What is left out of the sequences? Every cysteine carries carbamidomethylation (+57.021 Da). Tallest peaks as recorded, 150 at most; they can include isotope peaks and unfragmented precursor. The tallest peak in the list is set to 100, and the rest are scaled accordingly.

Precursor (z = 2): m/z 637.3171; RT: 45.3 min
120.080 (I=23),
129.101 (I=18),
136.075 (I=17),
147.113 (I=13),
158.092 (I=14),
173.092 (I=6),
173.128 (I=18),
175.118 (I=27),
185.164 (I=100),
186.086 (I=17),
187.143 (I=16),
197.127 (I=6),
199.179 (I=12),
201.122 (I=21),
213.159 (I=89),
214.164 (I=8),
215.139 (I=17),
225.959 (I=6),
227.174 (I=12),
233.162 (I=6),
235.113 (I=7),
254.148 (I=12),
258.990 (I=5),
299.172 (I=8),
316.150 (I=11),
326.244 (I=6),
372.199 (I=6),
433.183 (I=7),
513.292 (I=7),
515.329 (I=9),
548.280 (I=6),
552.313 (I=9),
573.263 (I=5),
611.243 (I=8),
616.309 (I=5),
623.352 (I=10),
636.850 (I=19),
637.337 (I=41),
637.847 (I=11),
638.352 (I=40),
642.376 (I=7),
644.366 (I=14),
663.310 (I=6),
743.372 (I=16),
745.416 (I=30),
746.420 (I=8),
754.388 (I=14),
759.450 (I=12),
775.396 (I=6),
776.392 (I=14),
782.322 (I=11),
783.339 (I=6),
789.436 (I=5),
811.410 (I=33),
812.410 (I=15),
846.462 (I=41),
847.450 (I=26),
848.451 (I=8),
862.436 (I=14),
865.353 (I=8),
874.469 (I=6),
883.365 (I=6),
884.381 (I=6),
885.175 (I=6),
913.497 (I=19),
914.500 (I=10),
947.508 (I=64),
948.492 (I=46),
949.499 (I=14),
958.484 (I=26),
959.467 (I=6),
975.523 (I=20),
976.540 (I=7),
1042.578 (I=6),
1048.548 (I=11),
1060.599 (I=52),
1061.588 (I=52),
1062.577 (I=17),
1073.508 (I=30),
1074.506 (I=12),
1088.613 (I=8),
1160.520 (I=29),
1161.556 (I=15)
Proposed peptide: ISDFGMATLYR (near certain)
Modified residues: none; Molecular formula: C57H88N14O17S; Monoisotopic mass: 1272.6173 Da; Error: +1.9 ppm; Matched intensity: 21%; Cleavages seen: 8 of 10; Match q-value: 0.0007; Protein's organism: Caenorhabditis elegans; Observed mass: 1272.620 Da; Order taken from the database: T8-Y10
Annotation: 120.080 imm F | 136.075 imm Y | 158.092 y1-NH3 | 173.128 a2 | 175.118 y1 | 201.122 b2 | 316.150 b3 | 552.313 y4 | 623.352 y5 | 754.388 y6 | 811.410 y7 | 812.410 y7 isotope | 958.484 y8 | 1073.508 y9 | 1074.506 y9 isotope | 1160.520 y10

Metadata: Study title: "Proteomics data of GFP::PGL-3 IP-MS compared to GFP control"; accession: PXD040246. The sample was obtained from Caenorhabditis elegans. Recorded for this sample: material: embryos; treatment: heat stress (26 °C); extract: GFP-Trap immunoprecipitation. Digestion was done with trypsin. Run on Orbitrap Exploris 480, fragmented with HCD.